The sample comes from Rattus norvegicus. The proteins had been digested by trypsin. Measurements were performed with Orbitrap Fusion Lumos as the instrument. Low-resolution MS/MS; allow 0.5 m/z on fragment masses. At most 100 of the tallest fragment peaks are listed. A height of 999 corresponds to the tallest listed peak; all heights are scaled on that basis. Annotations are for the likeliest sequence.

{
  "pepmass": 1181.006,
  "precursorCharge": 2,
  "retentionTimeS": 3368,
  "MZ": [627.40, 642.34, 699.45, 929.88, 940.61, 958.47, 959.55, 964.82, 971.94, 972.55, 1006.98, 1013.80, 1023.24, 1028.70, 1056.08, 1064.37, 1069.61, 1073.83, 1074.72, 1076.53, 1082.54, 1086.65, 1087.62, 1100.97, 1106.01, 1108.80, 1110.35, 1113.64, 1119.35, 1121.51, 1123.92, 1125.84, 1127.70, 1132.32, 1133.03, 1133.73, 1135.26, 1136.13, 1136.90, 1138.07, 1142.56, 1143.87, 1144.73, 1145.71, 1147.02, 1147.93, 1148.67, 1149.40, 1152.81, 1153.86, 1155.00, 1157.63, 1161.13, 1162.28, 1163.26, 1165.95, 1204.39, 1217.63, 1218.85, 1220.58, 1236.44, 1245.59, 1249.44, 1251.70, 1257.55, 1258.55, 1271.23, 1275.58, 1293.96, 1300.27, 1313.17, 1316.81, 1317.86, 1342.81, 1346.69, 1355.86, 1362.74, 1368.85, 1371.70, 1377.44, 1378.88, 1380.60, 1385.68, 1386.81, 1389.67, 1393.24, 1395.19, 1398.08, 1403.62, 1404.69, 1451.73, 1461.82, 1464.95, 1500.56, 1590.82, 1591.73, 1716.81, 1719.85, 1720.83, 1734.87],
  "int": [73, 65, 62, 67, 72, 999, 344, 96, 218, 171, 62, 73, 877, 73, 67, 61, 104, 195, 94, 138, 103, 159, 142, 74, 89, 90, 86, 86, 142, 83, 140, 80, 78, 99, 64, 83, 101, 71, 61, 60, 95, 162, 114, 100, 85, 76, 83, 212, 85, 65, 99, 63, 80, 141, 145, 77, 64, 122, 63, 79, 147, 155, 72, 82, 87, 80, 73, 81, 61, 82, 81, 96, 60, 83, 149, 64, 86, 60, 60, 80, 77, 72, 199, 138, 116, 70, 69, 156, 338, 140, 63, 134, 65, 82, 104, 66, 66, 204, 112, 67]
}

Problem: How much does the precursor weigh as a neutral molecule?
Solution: A neutral mass of 2359.997 Da follows from (m/z − 1.00728) × 2.

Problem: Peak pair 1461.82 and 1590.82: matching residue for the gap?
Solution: The step is 129.00; glutamate (E) has residue mass 129.04 and matches it.

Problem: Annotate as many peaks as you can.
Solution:
m/z 627.40: y5
m/z 642.34: b7
m/z 940.61: y8-H2O
m/z 958.47: y8
m/z 959.55: y8 M+1
m/z 1023.24: y17^2
m/z 1069.61: y9-NH3
m/z 1073.83: y18^2
m/z 1086.65: y9
m/z 1217.63: y10
m/z 1257.55: b12-H2O
m/z 1258.55: b12-H2O M+1
m/z 1275.58: b12
m/z 1346.69: y11
m/z 1385.68: b13-H2O
m/z 1386.81: b13-H2O M+1
m/z 1403.62: b13
m/z 1404.69: b13 M+1
m/z 1461.82: y12
m/z 1590.82: y13
m/z 1591.73: y13 M+1
m/z 1716.81: b16-H2O
m/z 1719.85: y14
m/z 1720.83: y14 M+1
m/z 1734.87: b16

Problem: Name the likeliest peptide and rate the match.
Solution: SGATPDIEEDEMQPYASYTEK - firm

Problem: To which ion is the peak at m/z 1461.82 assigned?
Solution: m/z 1461.82 is y12: the last 12 residues (DEMQPYASYTEK), charge 1+.

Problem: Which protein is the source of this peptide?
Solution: Cell surface glycoprotein CD200 receptor 1 (Cd200r1, Q9ES58), residues 273 to 293.

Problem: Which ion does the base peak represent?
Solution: The peak at m/z 958.47 belongs to y8, i.e. the last 8 residues (PYASYTEK), charge 1+.